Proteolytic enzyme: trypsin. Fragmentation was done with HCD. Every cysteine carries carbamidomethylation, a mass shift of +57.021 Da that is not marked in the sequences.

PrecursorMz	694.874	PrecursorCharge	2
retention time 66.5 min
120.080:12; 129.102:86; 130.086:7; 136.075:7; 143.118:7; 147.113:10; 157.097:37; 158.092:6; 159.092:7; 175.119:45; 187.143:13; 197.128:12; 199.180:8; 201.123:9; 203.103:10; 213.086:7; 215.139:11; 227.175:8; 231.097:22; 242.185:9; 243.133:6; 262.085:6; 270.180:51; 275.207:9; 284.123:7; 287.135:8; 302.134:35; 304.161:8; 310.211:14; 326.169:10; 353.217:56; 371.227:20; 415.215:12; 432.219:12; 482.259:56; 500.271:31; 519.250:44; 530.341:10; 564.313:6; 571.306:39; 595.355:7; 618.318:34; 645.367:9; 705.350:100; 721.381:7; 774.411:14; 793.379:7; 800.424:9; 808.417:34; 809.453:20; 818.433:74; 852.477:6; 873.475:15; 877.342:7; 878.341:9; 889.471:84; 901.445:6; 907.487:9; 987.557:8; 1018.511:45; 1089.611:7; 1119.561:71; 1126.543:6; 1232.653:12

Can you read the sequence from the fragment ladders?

For precursor m/z 694.874 and charge 2+: neutral mass 1387.733 Da.

Start at 19.018 (water plus a proton) and follow the y series from the C-terminus:
y1 175.119: +156.101 = R
y2 304.161: +129.042 = E
y3 432.219: +128.058 = Q
y4 519.250: +87.031 = S
y5 618.318: +99.068 = V
y6 705.350: +87.032 = S
y7 818.433: +113.083 = L/I
y8 889.471: +71.038 = A
y9 1018.511: +129.040 = E
y10 1119.561: +101.050 = T
y11 1232.653: +113.092 = L/I
End of the y ladder to MH+: 156.09 = a gap that fits R, or G + V (order open)

Reading from the N-terminal end, the b series starts at a proton (1.007):
b? 157.097: +156.090 = a gap that fits R, or G + V (order open)
b? 270.180: +113.083 = L/I
b? 371.227: +101.047 = T
b? 500.271: +129.044 = E
b? 571.306: +71.035 = A

What the steps support is [156.090 Da]LTEALSVSQER; they leave the rest open. L is written for L/I.

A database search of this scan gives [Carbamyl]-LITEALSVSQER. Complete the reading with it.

[Carbamyl]-L accounts for the 156.090 gap (calc. 156.090).
Calculated mass 1387.731 Da; observed 1387.733 Da.

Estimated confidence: 99%
Identified fragments:
- 705.350: y6
- 129.102: a1
- 889.471: y8
- 818.433: y7
- 1119.561: y10
- 353.217: b3-H2O
- 482.259: b4-H2O
- 270.180: b2
- 175.119: y1
- 1018.511: y9
- 519.250: y4
- 571.306: b5
- 157.097: b1
- 302.134: internal TEA
- 618.318: y5
- 500.271: b4
- 231.097: internal TE
- 371.227: b3
- 187.143: internal IT-CO
- 197.128: internal IT-H2O
- 415.215: internal ITEA
- 1232.653: y11
- 432.219: y3
- 215.139: internal IT
- 203.103: internal TE-CO
- 242.185: a2
- 800.424: y7-H2O
- 201.123: internal LS
- 304.161: y2
- 287.135: y2-NH3
- 284.123: internal TEA-H2O
- 213.086: internal TE-H2O
- 158.092: y1-NH3
- 852.477: b8-H2O